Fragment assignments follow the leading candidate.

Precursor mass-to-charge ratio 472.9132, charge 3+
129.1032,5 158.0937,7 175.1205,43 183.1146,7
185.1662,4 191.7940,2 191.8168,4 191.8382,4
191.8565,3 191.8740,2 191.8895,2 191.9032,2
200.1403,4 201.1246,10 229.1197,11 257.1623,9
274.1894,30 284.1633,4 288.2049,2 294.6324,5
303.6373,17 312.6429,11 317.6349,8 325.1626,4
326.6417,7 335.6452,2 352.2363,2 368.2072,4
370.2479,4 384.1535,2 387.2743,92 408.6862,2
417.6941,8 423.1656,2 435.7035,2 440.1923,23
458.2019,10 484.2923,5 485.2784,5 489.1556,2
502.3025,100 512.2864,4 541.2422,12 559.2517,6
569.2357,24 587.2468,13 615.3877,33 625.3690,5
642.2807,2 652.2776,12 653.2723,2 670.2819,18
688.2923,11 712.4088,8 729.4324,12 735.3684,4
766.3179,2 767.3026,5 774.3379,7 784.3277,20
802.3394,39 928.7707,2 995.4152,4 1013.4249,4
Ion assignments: 158.0937 y1-NH3+, 175.1205 y1+, 201.1246 internal LD-CO, 229.1197 internal LD, 257.1623 y2-NH3+, 274.1894 y2+, 325.1626 b3-H2O+, 335.6452 b6-H2O++, 370.2479 y3-NH3+, 387.2743 y3+, 440.1923 b4-H2O+, 458.2019 b4+, 484.2923 y4-H2O+, 485.2784 y4-NH3+, 502.3025 y4+, 559.2517 a5+, 569.2357 b5-H2O+, 587.2468 b5+, 615.3877 y5+, 670.2819 b6-H2O+, 688.2923 b6+, 712.4088 y6-NH3+, 729.4324 y6+, 784.3277 b7-H2O+, 802.3394 b7+, 1013.4249 b9-NH3+
Shortlist:
1. EGRDETNLDLVR (prob. 99%)
Modified residues: none
Formula: C57H97N19O23
Intensity explained: 75%
Protein match: DNA repair endonuclease XPF (ERCC4, Q92889)
Location: 647-658
Observed mass: 1415.718 Da

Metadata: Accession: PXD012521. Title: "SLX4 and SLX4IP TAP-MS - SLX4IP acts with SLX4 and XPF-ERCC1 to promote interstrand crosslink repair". Source organism: Homo sapiens. Sample conditions: strain: HEK293T; material: cells; treatment: mitomycin C; dose: 100 ng/ml; time: 24 h; extract: tandem affinity purification (streptavidin and S-protein beads). Protease for the digest: trypsin. The instrument was Q Exactive, and the fragmentation method was HCD.